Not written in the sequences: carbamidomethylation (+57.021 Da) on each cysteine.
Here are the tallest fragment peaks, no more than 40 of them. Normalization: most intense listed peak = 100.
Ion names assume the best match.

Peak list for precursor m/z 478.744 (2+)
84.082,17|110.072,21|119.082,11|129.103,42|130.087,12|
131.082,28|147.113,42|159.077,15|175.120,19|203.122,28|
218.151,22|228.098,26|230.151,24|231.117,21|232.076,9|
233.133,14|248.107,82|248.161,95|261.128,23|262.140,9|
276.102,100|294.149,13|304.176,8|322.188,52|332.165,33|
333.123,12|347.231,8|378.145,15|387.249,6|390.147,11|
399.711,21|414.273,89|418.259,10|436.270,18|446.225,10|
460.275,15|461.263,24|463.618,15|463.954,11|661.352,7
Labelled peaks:
84.08 → immonium K-NH3
110.07 → immonium H
129.10 → y1-H2O+
130.09 → y1-NH3+
131.08 → a2+
147.11 → y1+
159.08 → b2+
262.14 → y2+
399.71 → y7++
661.35 → y6+
Peptide: TGHGQTIDK
How sure: good
Mods: none | Elemental formula: C39H65N13O15 | Calculated mass: 955.4723 Da | Share of listed intensity explained: 21% | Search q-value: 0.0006 | From protein: Magnesium-protoporphyrin IX methyltransferase, putative chloroplast (PPMT, D7FQ20) | Location: 103-111

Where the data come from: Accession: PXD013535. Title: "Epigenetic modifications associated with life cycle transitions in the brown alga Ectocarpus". Sample: Ectocarpus siliculosus. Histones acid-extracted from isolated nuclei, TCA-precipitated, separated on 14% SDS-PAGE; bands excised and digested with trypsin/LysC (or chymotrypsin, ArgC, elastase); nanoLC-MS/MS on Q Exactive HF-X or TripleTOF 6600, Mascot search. For digestion, trypsin was used. Instrument: Q Exactive HF-X (fragmentation by HCD).